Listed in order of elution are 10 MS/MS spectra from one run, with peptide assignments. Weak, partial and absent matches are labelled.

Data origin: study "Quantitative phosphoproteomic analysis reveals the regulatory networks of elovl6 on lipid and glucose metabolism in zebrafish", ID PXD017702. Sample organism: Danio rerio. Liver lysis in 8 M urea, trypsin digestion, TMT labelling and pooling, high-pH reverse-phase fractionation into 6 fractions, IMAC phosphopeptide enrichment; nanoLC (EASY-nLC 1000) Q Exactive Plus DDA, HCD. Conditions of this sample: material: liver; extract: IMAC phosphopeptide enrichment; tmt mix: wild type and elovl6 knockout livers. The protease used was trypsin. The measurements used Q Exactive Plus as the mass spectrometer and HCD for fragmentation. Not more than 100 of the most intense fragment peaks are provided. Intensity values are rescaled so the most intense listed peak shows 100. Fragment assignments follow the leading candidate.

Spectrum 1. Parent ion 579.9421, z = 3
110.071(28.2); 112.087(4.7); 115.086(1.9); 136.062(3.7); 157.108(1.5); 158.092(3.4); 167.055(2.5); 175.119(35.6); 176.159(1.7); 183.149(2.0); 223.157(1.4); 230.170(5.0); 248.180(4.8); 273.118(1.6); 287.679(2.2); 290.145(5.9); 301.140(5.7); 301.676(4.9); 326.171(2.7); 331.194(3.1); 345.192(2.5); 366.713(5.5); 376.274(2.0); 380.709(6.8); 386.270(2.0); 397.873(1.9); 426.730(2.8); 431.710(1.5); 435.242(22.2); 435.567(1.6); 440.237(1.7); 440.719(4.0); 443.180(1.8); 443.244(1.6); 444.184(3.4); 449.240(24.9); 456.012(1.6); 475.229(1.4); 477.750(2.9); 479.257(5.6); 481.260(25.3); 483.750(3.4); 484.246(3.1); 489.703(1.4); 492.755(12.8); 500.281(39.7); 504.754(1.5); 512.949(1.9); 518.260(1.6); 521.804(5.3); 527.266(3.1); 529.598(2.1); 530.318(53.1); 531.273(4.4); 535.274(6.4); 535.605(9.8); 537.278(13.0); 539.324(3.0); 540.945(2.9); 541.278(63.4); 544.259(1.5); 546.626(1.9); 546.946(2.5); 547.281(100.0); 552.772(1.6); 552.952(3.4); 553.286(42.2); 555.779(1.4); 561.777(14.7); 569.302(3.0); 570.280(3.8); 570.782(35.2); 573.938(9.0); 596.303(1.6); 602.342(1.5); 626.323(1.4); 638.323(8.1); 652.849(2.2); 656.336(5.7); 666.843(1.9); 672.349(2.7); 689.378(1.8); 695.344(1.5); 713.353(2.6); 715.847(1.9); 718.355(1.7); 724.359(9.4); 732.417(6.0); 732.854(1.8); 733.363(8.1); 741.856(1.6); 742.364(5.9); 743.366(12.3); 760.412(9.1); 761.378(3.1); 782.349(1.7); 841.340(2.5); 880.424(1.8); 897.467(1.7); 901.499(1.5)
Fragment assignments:
175.119  y1
290.145  y2
500.281  y4
841.340  y7
489.703  y8^2
386.270  b1
602.342  b3
301.676  b3^2
689.378  b4
345.192  b4^2
760.412  b5
380.709  b5^2
897.467  b6
449.240  b6^2
492.755  b7^2
782.349  b12^2
157.108  y1-18
158.092  y1-17
273.118  y2-17
569.302  y5-98
656.336  y6-98
743.366  y7-98
880.424  y8-98
672.349  b4-17
440.237  b6-18^2
483.750  b7-18^2
484.246  b7-17^2
527.266  b8-18^2
570.782  b9-98^2
733.363  b12-98^2
732.417  a5
547.281  p-98^3
573.938  p-18^3
326.171  internal PID
110.071  Imm-H
112.087  Imm-R-17
230.170  tag ion
Match: (+229.16)-RSESAHSSS(+79.97)PIDR
Assignment confidence: 85%
Next best: (+229.16)-RSESAHSS(+79.97)SPIDR, 15%
Positional isomers that this scan does not fully resolve.
Calculated monoisotopic mass: 1736.8046 Da

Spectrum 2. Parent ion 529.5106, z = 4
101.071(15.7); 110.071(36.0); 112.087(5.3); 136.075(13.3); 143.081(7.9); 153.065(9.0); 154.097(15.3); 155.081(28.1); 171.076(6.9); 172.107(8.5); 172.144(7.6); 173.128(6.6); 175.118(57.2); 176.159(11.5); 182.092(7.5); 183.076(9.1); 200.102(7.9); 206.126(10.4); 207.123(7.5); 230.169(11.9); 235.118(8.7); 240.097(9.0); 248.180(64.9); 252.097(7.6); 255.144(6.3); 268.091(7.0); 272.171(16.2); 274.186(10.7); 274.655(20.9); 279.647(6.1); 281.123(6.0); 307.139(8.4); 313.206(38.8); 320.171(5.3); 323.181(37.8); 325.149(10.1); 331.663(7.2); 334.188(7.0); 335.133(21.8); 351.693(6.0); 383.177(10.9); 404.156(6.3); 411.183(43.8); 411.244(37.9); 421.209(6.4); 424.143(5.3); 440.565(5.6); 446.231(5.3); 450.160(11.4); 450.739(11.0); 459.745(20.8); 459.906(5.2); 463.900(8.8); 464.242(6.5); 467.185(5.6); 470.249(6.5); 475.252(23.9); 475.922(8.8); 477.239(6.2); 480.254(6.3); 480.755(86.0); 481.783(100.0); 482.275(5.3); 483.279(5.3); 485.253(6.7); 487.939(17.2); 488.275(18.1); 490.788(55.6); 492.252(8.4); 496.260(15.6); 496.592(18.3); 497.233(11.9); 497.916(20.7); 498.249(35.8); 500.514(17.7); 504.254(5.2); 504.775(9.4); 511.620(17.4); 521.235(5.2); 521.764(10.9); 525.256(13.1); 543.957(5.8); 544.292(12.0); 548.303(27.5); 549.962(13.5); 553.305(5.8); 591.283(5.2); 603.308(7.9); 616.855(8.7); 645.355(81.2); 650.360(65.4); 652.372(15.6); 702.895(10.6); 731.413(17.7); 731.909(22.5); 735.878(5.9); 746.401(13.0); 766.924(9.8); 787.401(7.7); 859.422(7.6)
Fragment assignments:
175.118  y1
274.186  y2
411.244  y3
206.126  y3^2
548.303  y4
274.655  y4^2
645.355  y5
323.181  y5^2
746.401  y6
525.256  p-17^4
101.071  Imm-Q
110.071  Imm-H
112.087  Imm-R-17
230.169  tag ion
Match: (+229.16)-QAS(+79.97)TDAGTAGTVTPHHVR
Assignment confidence: 50%
Next best: (+229.16)-QAST(+79.97)DAGTAGTVTPHHVR, 30%
Positional isomers that this scan does not fully resolve.

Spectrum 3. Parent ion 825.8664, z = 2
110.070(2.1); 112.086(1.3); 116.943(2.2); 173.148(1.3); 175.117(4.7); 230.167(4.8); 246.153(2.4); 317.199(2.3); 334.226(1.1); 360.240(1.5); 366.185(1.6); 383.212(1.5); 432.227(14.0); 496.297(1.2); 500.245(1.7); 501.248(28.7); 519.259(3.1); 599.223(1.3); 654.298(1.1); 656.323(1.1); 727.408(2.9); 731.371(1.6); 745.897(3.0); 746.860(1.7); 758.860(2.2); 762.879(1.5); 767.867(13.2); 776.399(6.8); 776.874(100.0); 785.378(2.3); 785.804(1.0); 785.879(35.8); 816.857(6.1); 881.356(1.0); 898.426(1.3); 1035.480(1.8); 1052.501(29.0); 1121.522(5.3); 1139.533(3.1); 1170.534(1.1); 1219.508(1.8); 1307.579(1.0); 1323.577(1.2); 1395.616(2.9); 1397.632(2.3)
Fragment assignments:
175.117  y1
246.153  y2
383.212  y3
496.297  y4
656.323  y5
898.426  y7
1052.501  y9
1219.508  y10
317.199  b1
432.227  b2
599.223  b3
881.356  b6
366.185  y3-17
1035.480  y9-17
1121.522  y10-98
501.248  b3-98
1170.534  b9-98
1307.579  b10-98
654.298  b10-98^2
776.874  p-98^2
816.857  p-18^2
110.070  Imm-H
112.086  Imm-R-17
230.167  tag ion
Match: (+229.16)-SDS(+79.97)PGQNC(+57.02)LHAR
Assignment confidence: 99%
Next best: none found
Calculated monoisotopic mass: 1649.7184 Da

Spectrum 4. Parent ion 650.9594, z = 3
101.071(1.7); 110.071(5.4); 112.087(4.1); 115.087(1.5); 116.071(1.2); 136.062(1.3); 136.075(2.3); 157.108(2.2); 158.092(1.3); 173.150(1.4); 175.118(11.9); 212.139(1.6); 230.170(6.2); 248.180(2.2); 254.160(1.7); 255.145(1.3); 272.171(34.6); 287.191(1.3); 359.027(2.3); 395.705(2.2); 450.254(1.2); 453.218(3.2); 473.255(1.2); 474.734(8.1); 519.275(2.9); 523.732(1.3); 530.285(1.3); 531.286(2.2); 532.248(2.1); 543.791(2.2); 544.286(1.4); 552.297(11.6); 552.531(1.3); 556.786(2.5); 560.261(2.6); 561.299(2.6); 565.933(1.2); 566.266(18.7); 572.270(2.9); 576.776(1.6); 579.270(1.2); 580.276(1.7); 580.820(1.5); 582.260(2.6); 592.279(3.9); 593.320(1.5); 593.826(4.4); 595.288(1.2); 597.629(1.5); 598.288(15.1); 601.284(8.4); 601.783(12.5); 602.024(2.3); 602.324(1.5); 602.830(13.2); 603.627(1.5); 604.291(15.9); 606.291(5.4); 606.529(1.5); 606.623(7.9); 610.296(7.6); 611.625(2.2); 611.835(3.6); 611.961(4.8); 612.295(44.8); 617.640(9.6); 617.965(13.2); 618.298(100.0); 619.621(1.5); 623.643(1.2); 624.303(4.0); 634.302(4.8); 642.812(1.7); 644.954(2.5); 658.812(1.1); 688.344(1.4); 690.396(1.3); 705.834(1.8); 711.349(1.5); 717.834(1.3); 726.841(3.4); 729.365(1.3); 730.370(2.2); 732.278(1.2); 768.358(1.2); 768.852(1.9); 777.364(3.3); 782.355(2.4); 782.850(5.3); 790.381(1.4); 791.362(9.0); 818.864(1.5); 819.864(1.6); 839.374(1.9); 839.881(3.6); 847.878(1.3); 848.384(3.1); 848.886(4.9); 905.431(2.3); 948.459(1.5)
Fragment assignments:
175.118  y1
272.171  y2
948.459  y9
474.734  y9^2
532.248  y10^2
610.296  y11^2
287.191  b1
450.254  b2
732.278  b4
157.108  y1-18
158.092  y1-17
254.160  y2-18
255.145  y2-17
711.349  y7-17
523.732  y10-17^2
601.783  y11-17^2
658.812  y12-18^2
519.275  b3-98
634.302  b4-98
395.705  b5-98^2
905.431  b6-98
453.218  b6-98^2
726.841  b12-98^2
791.362  b13-98^2
618.298  p-98^3
644.954  p-18^3
112.087  Imm-R-17
136.075  Imm-Y
230.170  tag ion
Match: (+229.16)-GYS(+79.97)DRDGYGGGREPR
Assignment confidence: 99%
Next best: none found
Calculated monoisotopic mass: 1949.8584 Da

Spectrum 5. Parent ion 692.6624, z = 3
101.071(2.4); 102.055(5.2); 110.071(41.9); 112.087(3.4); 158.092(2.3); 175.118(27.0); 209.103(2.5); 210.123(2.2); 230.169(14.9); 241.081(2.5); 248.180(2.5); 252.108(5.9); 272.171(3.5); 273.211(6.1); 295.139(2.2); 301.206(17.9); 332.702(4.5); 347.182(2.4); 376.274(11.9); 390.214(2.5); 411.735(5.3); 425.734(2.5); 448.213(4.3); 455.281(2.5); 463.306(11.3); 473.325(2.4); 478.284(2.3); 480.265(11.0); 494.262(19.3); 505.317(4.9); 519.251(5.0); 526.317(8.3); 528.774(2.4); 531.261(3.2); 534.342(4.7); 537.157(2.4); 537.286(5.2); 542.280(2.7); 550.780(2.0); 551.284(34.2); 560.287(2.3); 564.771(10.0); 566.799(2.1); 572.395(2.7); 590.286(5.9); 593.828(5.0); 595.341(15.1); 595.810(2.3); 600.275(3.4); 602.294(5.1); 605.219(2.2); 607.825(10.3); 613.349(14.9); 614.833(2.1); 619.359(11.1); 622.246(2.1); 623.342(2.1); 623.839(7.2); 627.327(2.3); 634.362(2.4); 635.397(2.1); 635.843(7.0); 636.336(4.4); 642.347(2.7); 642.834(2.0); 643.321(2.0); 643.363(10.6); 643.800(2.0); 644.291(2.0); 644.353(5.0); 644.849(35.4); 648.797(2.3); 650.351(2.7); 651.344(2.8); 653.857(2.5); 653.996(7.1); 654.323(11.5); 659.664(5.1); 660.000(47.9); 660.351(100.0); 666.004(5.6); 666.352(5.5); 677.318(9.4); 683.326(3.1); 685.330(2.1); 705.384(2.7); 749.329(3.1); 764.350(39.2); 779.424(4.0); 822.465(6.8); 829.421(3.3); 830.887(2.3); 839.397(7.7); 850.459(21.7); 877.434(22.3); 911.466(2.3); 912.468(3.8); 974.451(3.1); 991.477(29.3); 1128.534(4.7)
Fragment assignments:
175.118  y1
448.213  y4
519.251  y5
590.286  y6
677.318  y7
764.350  y8
877.434  y9
991.477  y10
1128.534  y11
564.771  y11^2
301.206  b1
455.281  b3
526.317  b4
613.349  b5
600.275  b10^2
158.092  y1-17
974.451  y10-17
683.326  y14-98^2
839.397  y18-98^2
595.341  b5-18
779.424  b7-98
850.459  b8-98
494.262  b9-98^2
551.284  b10-98^2
607.825  b11-98^2
651.344  b12-98^2
273.211  a1
660.000  p-98^3
209.103  internal AH
252.108  internal HN
110.071  Imm-H
112.087  Imm-R-17
230.169  tag ion
Match: (+229.16)-APGASPS(+79.97)AHNISSAAGTDR
Assignment confidence: 95%
Next best: (+229.16)-APGAS(+79.97)PSAHNISSAAGTDR, 5%
Positional isomers that this scan does not fully resolve.
Calculated monoisotopic mass: 2074.9636 Da

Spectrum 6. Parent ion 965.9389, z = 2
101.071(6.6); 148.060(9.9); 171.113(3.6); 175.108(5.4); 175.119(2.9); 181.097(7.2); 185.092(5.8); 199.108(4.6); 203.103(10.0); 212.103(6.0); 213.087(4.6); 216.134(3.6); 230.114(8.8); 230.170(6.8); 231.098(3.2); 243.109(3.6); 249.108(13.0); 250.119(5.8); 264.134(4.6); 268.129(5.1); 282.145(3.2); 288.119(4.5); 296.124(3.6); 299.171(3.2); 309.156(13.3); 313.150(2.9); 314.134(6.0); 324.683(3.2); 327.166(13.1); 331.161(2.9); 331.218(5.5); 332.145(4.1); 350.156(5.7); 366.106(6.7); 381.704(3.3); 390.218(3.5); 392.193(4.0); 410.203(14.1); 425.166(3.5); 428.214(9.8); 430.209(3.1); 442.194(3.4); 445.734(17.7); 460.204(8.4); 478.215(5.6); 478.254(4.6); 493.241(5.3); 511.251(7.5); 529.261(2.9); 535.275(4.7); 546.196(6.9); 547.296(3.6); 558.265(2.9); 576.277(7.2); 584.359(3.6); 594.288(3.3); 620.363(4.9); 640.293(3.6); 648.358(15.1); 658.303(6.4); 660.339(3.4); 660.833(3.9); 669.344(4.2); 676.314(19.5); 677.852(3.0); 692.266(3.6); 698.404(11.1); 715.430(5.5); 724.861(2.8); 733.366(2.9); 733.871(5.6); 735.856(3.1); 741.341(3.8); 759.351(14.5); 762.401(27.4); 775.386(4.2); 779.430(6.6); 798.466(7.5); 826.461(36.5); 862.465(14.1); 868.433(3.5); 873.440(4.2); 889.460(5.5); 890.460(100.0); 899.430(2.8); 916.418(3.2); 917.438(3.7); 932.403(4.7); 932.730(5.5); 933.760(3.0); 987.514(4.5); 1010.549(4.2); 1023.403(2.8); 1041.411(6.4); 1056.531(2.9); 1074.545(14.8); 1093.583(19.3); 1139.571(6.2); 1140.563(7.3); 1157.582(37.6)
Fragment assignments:
148.060  y1
249.108  y2
350.156  y3
478.215  y4
676.314  y6
1041.411  y9
331.218  b1
478.254  b2
535.275  b3
648.358  b4
762.401  b5
890.460  b6
987.514  b7
1074.545  b8
231.098  y2-18
332.145  y3-18
460.204  y4-18
658.303  y6-18
759.351  y7-98
1023.403  y9-18
584.359  b4-64
698.404  b5-64
826.461  b6-64
873.440  b6-17
1010.549  b8-64
1056.531  b8-18
1157.582  b9-98
620.363  a4
862.465  a6
171.113  internal GL
175.108  internal TT-28
181.097  internal PT-18
185.092  internal PS
199.108  internal PT
203.103  internal TT
212.103  internal TQ-18
230.114  internal TQ
243.109  internal NQ
309.156  internal PTQ-18
313.150  internal QPS
327.166  internal PTQ
331.161  internal TQT
366.106  internal PST(+79.97)
428.214  internal PTQT
529.261  internal PTQTT
692.266  internal PST(+79.97)PTQ
101.071  Imm-Q
230.170  tag ion
Match: (+229.16)-TM(+15.99)GLNQPST(+79.97)PTQTTE
Assignment confidence: 98%
Next best: none found
Calculated monoisotopic mass: 1929.8594 Da

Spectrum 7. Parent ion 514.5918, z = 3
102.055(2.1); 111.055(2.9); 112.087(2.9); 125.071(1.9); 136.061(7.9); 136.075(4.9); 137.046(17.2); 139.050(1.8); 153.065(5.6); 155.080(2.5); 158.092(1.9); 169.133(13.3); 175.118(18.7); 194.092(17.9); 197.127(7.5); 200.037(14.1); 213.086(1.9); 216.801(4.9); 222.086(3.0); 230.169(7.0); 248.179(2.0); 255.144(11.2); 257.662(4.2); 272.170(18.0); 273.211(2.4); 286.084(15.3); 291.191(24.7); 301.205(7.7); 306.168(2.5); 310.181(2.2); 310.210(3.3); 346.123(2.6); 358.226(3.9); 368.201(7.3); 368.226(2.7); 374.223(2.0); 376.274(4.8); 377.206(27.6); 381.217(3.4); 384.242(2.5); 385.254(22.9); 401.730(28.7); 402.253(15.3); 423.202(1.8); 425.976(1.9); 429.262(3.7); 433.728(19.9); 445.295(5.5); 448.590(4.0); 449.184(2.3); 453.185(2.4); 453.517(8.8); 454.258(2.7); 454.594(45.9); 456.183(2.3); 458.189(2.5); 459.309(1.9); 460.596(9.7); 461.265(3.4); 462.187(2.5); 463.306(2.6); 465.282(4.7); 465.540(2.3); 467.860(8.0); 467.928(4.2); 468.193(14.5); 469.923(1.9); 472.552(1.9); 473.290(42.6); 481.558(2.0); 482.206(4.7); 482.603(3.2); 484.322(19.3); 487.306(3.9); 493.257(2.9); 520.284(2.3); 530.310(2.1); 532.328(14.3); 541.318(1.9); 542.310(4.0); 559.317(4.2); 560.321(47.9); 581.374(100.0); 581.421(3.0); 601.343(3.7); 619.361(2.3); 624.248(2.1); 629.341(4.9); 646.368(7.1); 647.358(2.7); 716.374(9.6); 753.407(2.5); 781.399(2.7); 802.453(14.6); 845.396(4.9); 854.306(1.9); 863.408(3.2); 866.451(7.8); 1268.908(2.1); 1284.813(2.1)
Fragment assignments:
175.118  y1
272.170  y2
385.254  y3
484.322  y4
581.374  y5
291.191  y5^2
301.205  b1
402.253  b2
473.290  b3
560.321  b4
647.358  b5
158.092  y1-17
255.144  y2-17
368.226  y3-17
384.242  b2-18
542.310  b4-18
629.341  b5-18
716.374  b6-98
863.408  b7-98
273.211  a1
445.295  a3
532.328  a4
619.361  a5
493.257  p-64^3
169.133  internal PV-28
197.127  internal PV
310.210  internal PVL
112.087  Imm-R-17
230.169  tag ion
Match: (+229.16)-ATASSS(+79.97)M(+15.99)PVLPR
Assignment confidence: 90%
Next best: (+229.16)-ATASS(+79.97)SM(+15.99)PVLPR, 10%
Positional isomers that this scan does not fully resolve.
Calculated monoisotopic mass: 1540.7523 Da

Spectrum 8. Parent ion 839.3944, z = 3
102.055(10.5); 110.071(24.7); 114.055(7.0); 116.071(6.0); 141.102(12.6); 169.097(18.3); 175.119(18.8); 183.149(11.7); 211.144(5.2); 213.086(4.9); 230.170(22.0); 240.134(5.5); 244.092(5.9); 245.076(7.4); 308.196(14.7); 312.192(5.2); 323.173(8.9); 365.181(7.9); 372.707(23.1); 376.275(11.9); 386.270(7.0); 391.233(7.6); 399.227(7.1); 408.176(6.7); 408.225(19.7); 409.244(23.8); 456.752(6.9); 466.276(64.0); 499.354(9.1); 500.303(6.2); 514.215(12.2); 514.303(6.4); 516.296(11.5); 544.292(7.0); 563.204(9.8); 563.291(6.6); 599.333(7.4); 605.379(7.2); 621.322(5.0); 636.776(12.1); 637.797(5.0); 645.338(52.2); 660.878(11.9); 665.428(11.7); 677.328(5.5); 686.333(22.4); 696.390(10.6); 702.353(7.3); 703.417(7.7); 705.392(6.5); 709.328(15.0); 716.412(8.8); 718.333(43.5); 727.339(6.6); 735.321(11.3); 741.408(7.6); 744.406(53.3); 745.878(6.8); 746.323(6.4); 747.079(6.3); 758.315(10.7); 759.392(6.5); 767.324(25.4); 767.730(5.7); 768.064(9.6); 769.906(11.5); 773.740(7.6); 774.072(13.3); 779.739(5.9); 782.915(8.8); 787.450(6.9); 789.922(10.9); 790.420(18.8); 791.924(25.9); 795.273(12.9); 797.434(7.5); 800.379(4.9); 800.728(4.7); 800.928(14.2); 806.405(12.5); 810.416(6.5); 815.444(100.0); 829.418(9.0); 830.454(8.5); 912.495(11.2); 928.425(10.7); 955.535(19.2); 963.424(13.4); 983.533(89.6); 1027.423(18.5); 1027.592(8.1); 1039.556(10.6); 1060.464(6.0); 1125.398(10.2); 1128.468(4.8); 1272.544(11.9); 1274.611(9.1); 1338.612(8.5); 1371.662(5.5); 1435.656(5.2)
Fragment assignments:
175.119  y1
746.323  y6
1125.398  y9
563.204  y9^2
767.324  y13^2
516.296  b3
645.338  b4
744.406  b5
815.444  b6
912.495  b7
983.533  b8
408.176  y7-98^2
1027.423  y9-98
514.215  y9-98^2
1128.468  y10-98
1338.612  y12-98
1435.656  y13-98
718.333  y13-98^2
735.321  y13-64^2
758.315  y13-18^2
797.434  b6-18
716.412  a5
787.450  a6
955.535  a8
240.134  internal APA
308.196  internal PPL
312.192  internal PLT
409.244  internal PPLT
621.322  internal PPLTPD
102.055  Imm-E
110.071  Imm-H
230.170  tag ion
Match: (+229.16)-GTQEVAPAPPLTPDS(+79.97)HTGM(+15.99)ER
Assignment confidence: 95%
Next best: none found
Calculated monoisotopic mass: 2515.1617 Da

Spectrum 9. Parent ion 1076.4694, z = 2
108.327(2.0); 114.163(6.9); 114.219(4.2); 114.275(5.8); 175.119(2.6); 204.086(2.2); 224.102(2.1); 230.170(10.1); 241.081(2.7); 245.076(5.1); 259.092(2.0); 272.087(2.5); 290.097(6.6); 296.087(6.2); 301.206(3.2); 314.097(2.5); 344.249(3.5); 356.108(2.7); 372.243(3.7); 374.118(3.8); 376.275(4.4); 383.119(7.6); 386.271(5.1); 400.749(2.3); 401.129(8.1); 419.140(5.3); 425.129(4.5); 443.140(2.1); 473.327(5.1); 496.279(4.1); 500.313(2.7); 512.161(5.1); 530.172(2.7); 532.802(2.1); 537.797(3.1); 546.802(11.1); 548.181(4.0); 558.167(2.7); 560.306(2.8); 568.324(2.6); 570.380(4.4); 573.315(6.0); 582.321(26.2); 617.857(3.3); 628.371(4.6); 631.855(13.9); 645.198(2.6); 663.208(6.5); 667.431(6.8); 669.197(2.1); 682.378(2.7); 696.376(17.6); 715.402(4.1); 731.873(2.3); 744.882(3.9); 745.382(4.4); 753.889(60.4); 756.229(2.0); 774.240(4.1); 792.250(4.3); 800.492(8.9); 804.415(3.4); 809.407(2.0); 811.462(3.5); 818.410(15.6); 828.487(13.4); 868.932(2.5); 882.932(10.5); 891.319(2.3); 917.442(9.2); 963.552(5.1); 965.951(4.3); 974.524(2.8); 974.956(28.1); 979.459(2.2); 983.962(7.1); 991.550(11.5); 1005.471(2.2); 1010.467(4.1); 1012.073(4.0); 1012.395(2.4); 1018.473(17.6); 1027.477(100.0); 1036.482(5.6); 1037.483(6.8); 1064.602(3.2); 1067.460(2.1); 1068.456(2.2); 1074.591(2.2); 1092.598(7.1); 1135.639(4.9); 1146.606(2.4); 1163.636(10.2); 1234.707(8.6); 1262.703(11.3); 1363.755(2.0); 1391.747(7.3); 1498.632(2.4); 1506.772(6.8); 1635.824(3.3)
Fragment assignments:
386.271  b1
500.313  b2
628.371  b3
715.402  b4
828.487  b5
991.550  b6
1092.598  b7
1163.636  b8
582.321  b8^2
1262.703  b9
631.855  b9^2
1391.747  b10
696.376  b10^2
1506.772  b11
753.889  b11^2
1635.824  b12
818.410  b12^2
882.932  b13^2
290.097  y3-98
419.140  y4-98
548.181  y5-98
663.208  y6-98
792.250  y7-98
891.319  y8-98
811.462  b5-17
974.524  b6-17
1074.591  b7-18
1146.606  b8-17
573.315  b8-18^2
744.882  b11-18^2
745.382  b11-17^2
809.407  b12-18^2
917.442  b14-98^2
974.956  b15-98^2
800.492  a5
963.552  a6
1064.602  a7
1135.639  a8
1234.707  a9
1363.755  a10
1027.477  p-98^2
1067.460  p-18^2
241.081  internal EE-18
245.076  internal ED
259.092  internal EE
356.108  internal EDE-18
374.118  internal EDE
230.170  tag ion
Match: (+229.16)-RNQSIYTAVEDEES(+79.97)DS
Assignment confidence: 98%
Next best: none found
Calculated monoisotopic mass: 2150.9208 Da

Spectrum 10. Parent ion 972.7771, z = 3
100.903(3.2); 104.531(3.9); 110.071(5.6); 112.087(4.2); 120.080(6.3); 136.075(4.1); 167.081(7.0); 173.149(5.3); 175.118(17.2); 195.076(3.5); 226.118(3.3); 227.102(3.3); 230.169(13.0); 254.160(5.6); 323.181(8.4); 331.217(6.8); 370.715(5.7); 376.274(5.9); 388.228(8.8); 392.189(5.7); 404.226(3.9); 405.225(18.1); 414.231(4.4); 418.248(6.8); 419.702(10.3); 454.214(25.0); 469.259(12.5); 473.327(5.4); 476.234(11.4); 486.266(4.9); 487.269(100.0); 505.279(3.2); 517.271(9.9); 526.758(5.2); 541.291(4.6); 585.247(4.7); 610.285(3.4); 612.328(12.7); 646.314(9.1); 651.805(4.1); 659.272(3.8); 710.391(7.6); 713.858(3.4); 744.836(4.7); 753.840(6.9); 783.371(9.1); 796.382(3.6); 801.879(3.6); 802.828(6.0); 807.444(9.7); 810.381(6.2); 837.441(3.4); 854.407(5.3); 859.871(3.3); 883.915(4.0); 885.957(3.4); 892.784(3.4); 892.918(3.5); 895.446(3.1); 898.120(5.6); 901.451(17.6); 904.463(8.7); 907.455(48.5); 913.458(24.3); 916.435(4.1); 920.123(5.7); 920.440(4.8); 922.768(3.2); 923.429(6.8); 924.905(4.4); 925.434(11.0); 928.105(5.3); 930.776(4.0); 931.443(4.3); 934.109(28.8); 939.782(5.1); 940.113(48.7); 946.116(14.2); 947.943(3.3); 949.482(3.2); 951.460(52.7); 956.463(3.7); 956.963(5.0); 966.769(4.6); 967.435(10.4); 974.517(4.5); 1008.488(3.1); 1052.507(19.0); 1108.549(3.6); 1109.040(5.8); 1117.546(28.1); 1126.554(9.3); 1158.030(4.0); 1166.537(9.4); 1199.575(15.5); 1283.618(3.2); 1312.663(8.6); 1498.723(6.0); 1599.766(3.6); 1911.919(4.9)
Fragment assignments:
175.118  y1
388.228  y3
517.271  y4
646.314  y5
783.371  y6
392.189  y6^2
854.407  y7
951.460  y8
476.234  y8^2
1052.507  y9
526.758  y9^2
1199.575  y10
1312.663  y11
1498.723  y13
1599.766  y14
1911.919  y17
956.463  y17^2
1166.537  y20^2
331.217  b1
418.248  b2
585.247  b3
419.702  b5^2
659.272  b9^2
802.828  b12^2
947.943  y17-17^2
1117.546  y20-98^2
1158.030  y20-17^2
487.269  b3-98
370.715  b5-98^2
454.214  b6-98^2
610.285  b9-98^2
753.840  b12-98^2
810.381  b13-98^2
883.915  b14-98^2
940.113  p-98^3
966.769  p-18^3
254.160  internal PR
110.071  Imm-H
112.087  Imm-R-17
120.080  Imm-F
230.169  tag ion
956.963  y17^2 13C
Match: (+229.16)-TSS(+79.97)PRS(+79.97)PTNTGELFTPAHEENVR
Assignment confidence: 95%
Next best: none found
Calculated monoisotopic mass: 2915.3055 Da